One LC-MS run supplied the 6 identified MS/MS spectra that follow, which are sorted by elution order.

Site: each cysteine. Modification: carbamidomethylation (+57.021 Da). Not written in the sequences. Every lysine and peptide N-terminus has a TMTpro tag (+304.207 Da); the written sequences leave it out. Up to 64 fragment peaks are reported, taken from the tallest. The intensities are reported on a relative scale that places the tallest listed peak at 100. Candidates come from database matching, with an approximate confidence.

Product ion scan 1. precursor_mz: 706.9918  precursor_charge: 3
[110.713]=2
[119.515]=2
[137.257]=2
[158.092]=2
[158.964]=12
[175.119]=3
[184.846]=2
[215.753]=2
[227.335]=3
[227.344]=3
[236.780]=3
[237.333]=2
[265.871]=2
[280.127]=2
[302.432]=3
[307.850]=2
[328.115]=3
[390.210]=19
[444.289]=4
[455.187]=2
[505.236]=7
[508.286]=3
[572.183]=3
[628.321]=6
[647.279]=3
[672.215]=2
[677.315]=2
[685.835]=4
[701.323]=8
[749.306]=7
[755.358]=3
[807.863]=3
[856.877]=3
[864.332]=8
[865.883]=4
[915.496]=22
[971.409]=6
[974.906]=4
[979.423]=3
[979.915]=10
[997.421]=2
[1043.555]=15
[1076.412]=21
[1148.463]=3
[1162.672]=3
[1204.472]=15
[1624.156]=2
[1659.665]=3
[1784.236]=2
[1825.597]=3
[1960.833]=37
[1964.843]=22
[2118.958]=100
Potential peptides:
* RPGANDGAPDDEDDGASR (90%)
Calculated monoisotopic mass: 2117.9535 Da | Species: Rattus norvegicus | Order not fixed by the main ion series: R1-D6, G7-A8, P9-D10, E12-D13, G15-S17
What each peak is:
[110.713]=2 = unknown
[119.515]=2 = unknown
[137.257]=2 = unknown
[158.092]=2 = y1-NH3
[158.964]=12 = unknown
[175.119]=3 = y1
[184.846]=2 = unknown
[215.753]=2 = unknown
[227.335]=3 = unknown
[227.344]=3 = unknown
[236.780]=3 = unknown
[237.333]=2 = unknown
[265.871]=2 = unknown
[280.127]=2 = unknown
[302.432]=3 = unknown
[307.850]=2 = unknown
[328.115]=3 = internal-PDD
[390.210]=19 = y4
[444.289]=4 = unknown
[455.187]=2 = internal-PGAND
[505.236]=7 = y5
[508.286]=3 = unknown
[572.183]=3 = internal-PDDED
[628.321]=6 = b10^2+
[647.279]=3 = unknown
[672.215]=2 = unknown
[677.315]=2 = b11-NH3^2+
[685.835]=4 = b11^2+
[701.323]=8 = parent-NH3^3+
[749.306]=7 = y7
[755.358]=3 = unknown
[807.863]=3 = b13^2+
[856.877]=3 = b14-NH3^2+
[864.332]=8 = y8
[865.883]=4 = unknown
[915.496]=22 = b6
[971.409]=6 = unknown
[974.906]=4 = unknown
[979.423]=3 = unknown
[979.915]=10 = unknown
[997.421]=2 = unknown
[1043.555]=15 = b8
[1076.412]=21 = y10
[1148.463]=3 = unknown
[1162.672]=3 = unknown
[1204.472]=15 = y12
[1624.156]=2 = unknown
[1659.665]=3 = unknown
[1784.236]=2 = unknown
[1825.597]=3 = unknown
[1960.833]=37 = unknown
[1964.843]=22 = unknown
[2118.958]=100 = parent

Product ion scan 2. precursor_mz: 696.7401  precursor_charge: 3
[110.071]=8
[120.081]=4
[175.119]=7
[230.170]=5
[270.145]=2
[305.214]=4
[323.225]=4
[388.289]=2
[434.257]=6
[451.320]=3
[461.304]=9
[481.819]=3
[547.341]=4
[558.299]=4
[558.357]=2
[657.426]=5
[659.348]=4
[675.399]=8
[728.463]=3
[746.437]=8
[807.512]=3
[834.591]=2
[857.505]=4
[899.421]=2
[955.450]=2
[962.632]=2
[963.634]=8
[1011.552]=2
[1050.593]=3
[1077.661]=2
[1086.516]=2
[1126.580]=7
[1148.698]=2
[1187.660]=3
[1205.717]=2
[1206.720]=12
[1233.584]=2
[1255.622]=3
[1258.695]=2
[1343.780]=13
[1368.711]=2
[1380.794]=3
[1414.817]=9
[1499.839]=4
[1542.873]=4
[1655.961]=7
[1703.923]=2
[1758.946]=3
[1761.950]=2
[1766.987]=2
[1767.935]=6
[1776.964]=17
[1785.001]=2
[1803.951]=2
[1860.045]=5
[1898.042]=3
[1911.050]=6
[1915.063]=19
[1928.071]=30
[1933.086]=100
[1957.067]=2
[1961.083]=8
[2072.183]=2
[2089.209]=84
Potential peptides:
* ELQAHGADELLKR (90%)
Calculated monoisotopic mass: 2087.1984 Da | Order not fixed by the main ion series: L11-K12
What each peak is:
[110.071]=8 = imm(H)
[120.081]=4 = unknown
[175.119]=7 = y1
[230.170]=5 = unknown
[270.145]=2 = unknown
[305.214]=4 = whole tag
[323.225]=4 = unknown
[388.289]=2 = unknown
[434.257]=6 = b1
[451.320]=3 = unknown
[461.304]=9 = unknown
[481.819]=3 = y5^2+
[547.341]=4 = b2
[558.299]=4 = unknown
[558.357]=2 = unknown
[657.426]=5 = unknown
[659.348]=4 = unknown
[675.399]=8 = b3
[728.463]=3 = unknown
[746.437]=8 = b4
[807.512]=3 = unknown
[834.591]=2 = unknown
[857.505]=4 = unknown
[899.421]=2 = unknown
[955.450]=2 = unknown
[962.632]=2 = y5
[963.634]=8 = unknown
[1011.552]=2 = b7
[1050.593]=3 = unknown
[1077.661]=2 = y6
[1086.516]=2 = unknown
[1126.580]=7 = b8
[1148.698]=2 = y7
[1187.660]=3 = unknown
[1205.717]=2 = y8
[1206.720]=12 = unknown
[1233.584]=2 = unknown
[1255.622]=3 = b9
[1258.695]=2 = unknown
[1343.780]=13 = unknown
[1368.711]=2 = b10
[1380.794]=3 = unknown
[1414.817]=9 = unknown
[1499.839]=4 = unknown
[1542.873]=4 = unknown
[1655.961]=7 = unknown
[1703.923]=2 = unknown
[1758.946]=3 = unknown
[1761.950]=2 = unknown
[1766.987]=2 = unknown
[1767.935]=6 = unknown
[1776.964]=17 = unknown
[1785.001]=2 = unknown
[1803.951]=2 = unknown
[1860.045]=5 = unknown
[1898.042]=3 = unknown
[1911.050]=6 = unknown
[1915.063]=19 = unknown
[1928.071]=30 = unknown
[1933.086]=100 = unknown
[1957.067]=2 = unknown
[1961.083]=8 = unknown
[2072.183]=2 = unknown
[2089.209]=84 = unknown

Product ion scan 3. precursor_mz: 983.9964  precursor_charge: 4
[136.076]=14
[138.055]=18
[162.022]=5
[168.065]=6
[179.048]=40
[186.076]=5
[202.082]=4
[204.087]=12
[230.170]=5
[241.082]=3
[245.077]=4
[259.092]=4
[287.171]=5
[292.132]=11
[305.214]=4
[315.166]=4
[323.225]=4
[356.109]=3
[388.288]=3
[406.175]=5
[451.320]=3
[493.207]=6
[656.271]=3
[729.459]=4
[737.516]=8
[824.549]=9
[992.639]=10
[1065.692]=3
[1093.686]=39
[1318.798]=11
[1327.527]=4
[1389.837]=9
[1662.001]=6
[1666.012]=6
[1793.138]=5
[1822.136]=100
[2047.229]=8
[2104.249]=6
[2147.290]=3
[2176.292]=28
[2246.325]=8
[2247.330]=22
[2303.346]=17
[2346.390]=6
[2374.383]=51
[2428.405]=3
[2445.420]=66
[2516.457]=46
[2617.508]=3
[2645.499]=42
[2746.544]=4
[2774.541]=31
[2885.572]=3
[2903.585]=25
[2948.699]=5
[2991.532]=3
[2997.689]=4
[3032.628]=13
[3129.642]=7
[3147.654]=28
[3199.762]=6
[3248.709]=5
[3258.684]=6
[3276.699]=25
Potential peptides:
* KSPATPQAKPEGAAGAAAEEEEDEYSGGLC (90%)
Calculated monoisotopic mass: 3931.9567 Da | Species: Rattus norvegicus | Order not fixed by the main ion series: P3-A4, P6-Q7, P10-A13, G15-E24
What each peak is:
[136.076]=14 = imm(Y)
[138.055]=18 = unknown
[162.022]=5 = unknown
[168.065]=6 = unknown
[179.048]=40 = y1
[186.076]=5 = unknown
[202.082]=4 = internal-SGG
[204.087]=12 = unknown
[230.170]=5 = unknown
[241.082]=3 = unknown
[245.077]=4 = unknown
[259.092]=4 = unknown
[287.171]=5 = unknown
[292.132]=11 = y2
[305.214]=4 = whole tag
[315.166]=4 = internal-SGGL
[323.225]=4 = unknown
[356.109]=3 = unknown
[388.288]=3 = unknown
[406.175]=5 = y4
[451.320]=3 = unknown
[493.207]=6 = y5
[656.271]=3 = y6
[729.459]=4 = internal-PQAK
[737.516]=8 = b1
[824.549]=9 = b2
[992.639]=10 = b4
[1065.692]=3 = a5
[1093.686]=39 = b5
[1318.798]=11 = b7
[1327.527]=4 = unknown
[1389.837]=9 = b8
[1662.001]=6 = unknown
[1666.012]=6 = unknown
[1793.138]=5 = unknown
[1822.136]=100 = b9
[2047.229]=8 = unknown
[2104.249]=6 = unknown
[2147.290]=3 = unknown
[2176.292]=28 = b13
[2246.325]=8 = unknown
[2247.330]=22 = b14
[2303.346]=17 = unknown
[2346.390]=6 = unknown
[2374.383]=51 = unknown
[2428.405]=3 = b17-H2O
[2445.420]=66 = unknown
[2516.457]=46 = unknown
[2617.508]=3 = unknown
[2645.499]=42 = unknown
[2746.544]=4 = unknown
[2774.541]=31 = unknown
[2885.572]=3 = unknown
[2903.585]=25 = unknown
[2948.699]=5 = unknown
[2991.532]=3 = unknown
[2997.689]=4 = unknown
[3032.628]=13 = unknown
[3129.642]=7 = unknown
[3147.654]=28 = unknown
[3199.762]=6 = unknown
[3248.709]=5 = unknown
[3258.684]=6 = unknown
[3276.699]=25 = unknown

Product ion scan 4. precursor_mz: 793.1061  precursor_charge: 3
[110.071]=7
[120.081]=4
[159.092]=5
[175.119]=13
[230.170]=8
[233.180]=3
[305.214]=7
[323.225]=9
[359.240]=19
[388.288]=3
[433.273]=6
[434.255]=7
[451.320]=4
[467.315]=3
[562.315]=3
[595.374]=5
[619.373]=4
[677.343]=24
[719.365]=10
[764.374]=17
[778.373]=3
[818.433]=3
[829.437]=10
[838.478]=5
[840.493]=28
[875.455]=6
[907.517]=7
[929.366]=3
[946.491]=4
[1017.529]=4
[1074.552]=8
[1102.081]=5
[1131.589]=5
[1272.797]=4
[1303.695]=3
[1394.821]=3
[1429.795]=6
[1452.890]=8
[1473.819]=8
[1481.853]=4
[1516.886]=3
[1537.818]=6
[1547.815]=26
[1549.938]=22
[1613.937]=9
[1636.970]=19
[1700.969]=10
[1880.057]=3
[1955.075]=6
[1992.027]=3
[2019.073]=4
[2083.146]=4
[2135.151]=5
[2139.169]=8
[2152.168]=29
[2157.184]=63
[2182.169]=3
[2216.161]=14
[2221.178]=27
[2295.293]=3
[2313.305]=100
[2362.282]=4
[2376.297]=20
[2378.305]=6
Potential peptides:
* EQDSPPM(ox)KPGVLDAIR (99%)
Calculated monoisotopic mass: 2376.2968 Da | Species: Rattus norvegicus | Order not fixed by the main ion series: P6-M7, P9-D13, A14-I15
What each peak is:
[110.071]=7 = unknown
[120.081]=4 = unknown
[159.092]=5 = unknown
[175.119]=13 = y1
[230.170]=8 = unknown
[233.180]=3 = unknown
[305.214]=7 = whole tag
[323.225]=9 = unknown
[359.240]=19 = y3
[388.288]=3 = unknown
[433.273]=6 = unknown
[434.255]=7 = b1
[451.320]=4 = unknown
[467.315]=3 = unknown
[562.315]=3 = b2
[595.374]=5 = unknown
[619.373]=4 = unknown
[677.343]=24 = b3
[719.365]=10 = unknown
[764.374]=17 = b4
[778.373]=3 = unknown
[818.433]=3 = unknown
[829.437]=10 = unknown
[838.478]=5 = unknown
[840.493]=28 = y8
[875.455]=6 = unknown
[907.517]=7 = unknown
[929.366]=3 = unknown
[946.491]=4 = unknown
[1017.529]=4 = unknown
[1074.552]=8 = unknown
[1102.081]=5 = unknown
[1131.589]=5 = unknown
[1272.797]=4 = y9
[1303.695]=3 = unknown
[1394.821]=3 = unknown
[1429.795]=6 = unknown
[1452.890]=8 = y11-CH4SO
[1473.819]=8 = b8-CH4SO
[1481.853]=4 = unknown
[1516.886]=3 = y11
[1537.818]=6 = b8
[1547.815]=26 = unknown
[1549.938]=22 = y12-CH4SO
[1613.937]=9 = y12
[1636.970]=19 = y13-CH4SO
[1700.969]=10 = y13
[1880.057]=3 = y15-CH4SO
[1955.075]=6 = b13-CH4SO
[1992.027]=3 = unknown
[2019.073]=4 = b13
[2083.146]=4 = unknown
[2135.151]=5 = unknown
[2139.169]=8 = unknown
[2152.168]=29 = unknown
[2157.184]=63 = unknown
[2182.169]=3 = unknown
[2216.161]=14 = unknown
[2221.178]=27 = unknown
[2295.293]=3 = unknown
[2313.305]=100 = unknown
[2362.282]=4 = unknown
[2376.297]=20 = unknown
[2378.305]=6 = unknown

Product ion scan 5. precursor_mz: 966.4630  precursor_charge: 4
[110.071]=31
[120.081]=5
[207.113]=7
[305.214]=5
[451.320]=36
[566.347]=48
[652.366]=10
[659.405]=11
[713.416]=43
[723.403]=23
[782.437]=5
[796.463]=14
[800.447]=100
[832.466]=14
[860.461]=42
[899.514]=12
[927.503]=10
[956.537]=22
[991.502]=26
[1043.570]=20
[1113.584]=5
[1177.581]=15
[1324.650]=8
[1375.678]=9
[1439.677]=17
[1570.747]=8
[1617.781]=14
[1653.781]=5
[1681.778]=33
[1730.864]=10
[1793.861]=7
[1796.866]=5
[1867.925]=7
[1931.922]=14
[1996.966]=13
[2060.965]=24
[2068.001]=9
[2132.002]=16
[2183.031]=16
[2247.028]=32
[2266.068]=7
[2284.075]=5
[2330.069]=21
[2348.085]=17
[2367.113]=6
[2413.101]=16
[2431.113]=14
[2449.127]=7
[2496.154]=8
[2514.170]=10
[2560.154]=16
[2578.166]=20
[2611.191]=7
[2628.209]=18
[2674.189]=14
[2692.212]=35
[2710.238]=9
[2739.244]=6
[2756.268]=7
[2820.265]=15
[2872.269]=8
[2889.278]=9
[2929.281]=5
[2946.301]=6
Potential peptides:
* M(ox)TVAHMWFDNQIHEADTTENQSGVSFDK (99%)
Calculated monoisotopic mass: 3861.8224 Da | Order not fixed by the main ion series: M1-V3, N10-Q11, I12-H13
What each peak is:
[110.071]=31 = imm(H)
[120.081]=5 = imm(F)
[207.113]=7 = unknown
[305.214]=5 = whole tag
[451.320]=36 = y1
[566.347]=48 = y2
[652.366]=10 = b3
[659.405]=11 = b4-CH4SO
[713.416]=43 = y3
[723.403]=23 = b4
[782.437]=5 = y4-H2O
[796.463]=14 = b5-CH4SO
[800.447]=100 = y4
[832.466]=14 = a5
[860.461]=42 = b5
[899.514]=12 = y5
[927.503]=10 = b6-CH4SO
[956.537]=22 = y6
[991.502]=26 = b6
[1043.570]=20 = y7
[1113.584]=5 = b7-CH4SO
[1177.581]=15 = b7
[1324.650]=8 = b8
[1375.678]=9 = b9-CH4SO
[1439.677]=17 = b9
[1570.747]=8 = unknown
[1617.781]=14 = b11-CH4SO
[1653.781]=5 = a11
[1681.778]=33 = b11
[1730.864]=10 = b12-CH4SO
[1793.861]=7 = unknown
[1796.866]=5 = unknown
[1867.925]=7 = b13-CH4SO
[1931.922]=14 = b13
[1996.966]=13 = b14-CH4SO
[2060.965]=24 = b14
[2068.001]=9 = b15-CH4SO
[2132.002]=16 = b15
[2183.031]=16 = b16-CH4SO
[2247.028]=32 = b16
[2266.068]=7 = unknown
[2284.075]=5 = b17-CH4SO
[2330.069]=21 = b17-H2O
[2348.085]=17 = b17
[2367.113]=6 = unknown
[2413.101]=16 = unknown
[2431.113]=14 = b18-H2O
[2449.127]=7 = b18
[2496.154]=8 = unknown
[2514.170]=10 = b19-CH4SO
[2560.154]=16 = b19-H2O
[2578.166]=20 = b19
[2611.191]=7 = unknown
[2628.209]=18 = b20-CH4SO
[2674.189]=14 = b20-H2O
[2692.212]=35 = b20
[2710.238]=9 = unknown
[2739.244]=6 = unknown
[2756.268]=7 = b21-CH4SO
[2820.265]=15 = b21
[2872.269]=8 = unknown
[2889.278]=9 = b22-H2O
[2929.281]=5 = unknown
[2946.301]=6 = b23-H2O

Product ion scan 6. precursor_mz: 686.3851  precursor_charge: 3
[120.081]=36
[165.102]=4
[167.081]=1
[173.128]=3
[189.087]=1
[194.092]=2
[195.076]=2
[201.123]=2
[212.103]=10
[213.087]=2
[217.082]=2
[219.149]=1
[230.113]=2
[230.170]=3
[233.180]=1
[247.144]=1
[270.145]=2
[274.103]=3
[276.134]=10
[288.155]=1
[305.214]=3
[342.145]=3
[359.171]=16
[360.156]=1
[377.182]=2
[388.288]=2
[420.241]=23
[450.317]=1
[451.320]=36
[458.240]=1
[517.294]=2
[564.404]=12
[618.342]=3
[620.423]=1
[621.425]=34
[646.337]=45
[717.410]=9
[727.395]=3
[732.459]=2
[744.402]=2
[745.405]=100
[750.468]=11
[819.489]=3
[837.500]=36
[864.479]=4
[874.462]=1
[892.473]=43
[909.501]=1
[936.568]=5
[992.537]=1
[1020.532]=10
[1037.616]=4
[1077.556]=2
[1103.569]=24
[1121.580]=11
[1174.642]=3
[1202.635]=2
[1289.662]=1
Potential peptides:
* DPEVFQTVSEGLK (99%)
Calculated monoisotopic mass: 2056.1338 Da | Species: Rattus norvegicus | Order not fixed by the main ion series: none
What each peak is:
[120.081]=36 = imm(F)
[165.102]=4 = unknown
[167.081]=1 = unknown
[173.128]=3 = internal-TV-CO
[189.087]=1 = internal-SE-CO
[194.092]=2 = unknown
[195.076]=2 = unknown
[201.123]=2 = internal-TV
[212.103]=10 = internal-QT-H2O
[213.087]=2 = unknown
[217.082]=2 = internal-SE
[219.149]=1 = internal-VF-CO
[230.113]=2 = internal-QT
[230.170]=3 = unknown
[233.180]=1 = unknown
[247.144]=1 = internal-VF
[270.145]=2 = internal-TVS-H2O
[274.103]=3 = internal-SEG
[276.134]=10 = internal-FQ
[288.155]=1 = internal-TVS
[305.214]=3 = whole tag
[342.145]=3 = unknown
[359.171]=16 = internal-FQT-H2O
[360.156]=1 = unknown
[377.182]=2 = internal-FQT
[388.288]=2 = unknown
[420.241]=23 = b1
[450.317]=1 = unknown
[451.320]=36 = y1
[458.240]=1 = unknown
[517.294]=2 = b2
[564.404]=12 = y2
[618.342]=3 = a3
[620.423]=1 = unknown
[621.425]=34 = y3
[646.337]=45 = b3
[717.410]=9 = a4
[727.395]=3 = b4-H2O
[732.459]=2 = y4-H2O
[744.402]=2 = unknown
[745.405]=100 = b4
[750.468]=11 = y4
[819.489]=3 = y5-H2O
[837.500]=36 = y5
[864.479]=4 = a5
[874.462]=1 = b5-H2O
[892.473]=43 = b5
[909.501]=1 = unknown
[936.568]=5 = y6
[992.537]=1 = a6
[1020.532]=10 = b6
[1037.616]=4 = y7
[1077.556]=2 = unknown
[1103.569]=24 = b7-H2O
[1121.580]=11 = b7
[1174.642]=3 = unknown
[1202.635]=2 = b8-H2O
[1289.662]=1 = b9-H2O

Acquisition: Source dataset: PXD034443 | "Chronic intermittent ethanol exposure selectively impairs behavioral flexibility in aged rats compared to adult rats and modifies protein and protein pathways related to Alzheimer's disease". Origin (species): Rattus norvegicus. Recorded for this sample: material: hippocampus; time: young adult (8 weeks old at start); tmt mix: ethanol gavage and water gavage rats; fraction: 23. The peptides come from proteins digested with trypsin. The mass spectrometer used for acquisition was Q Exactive HF.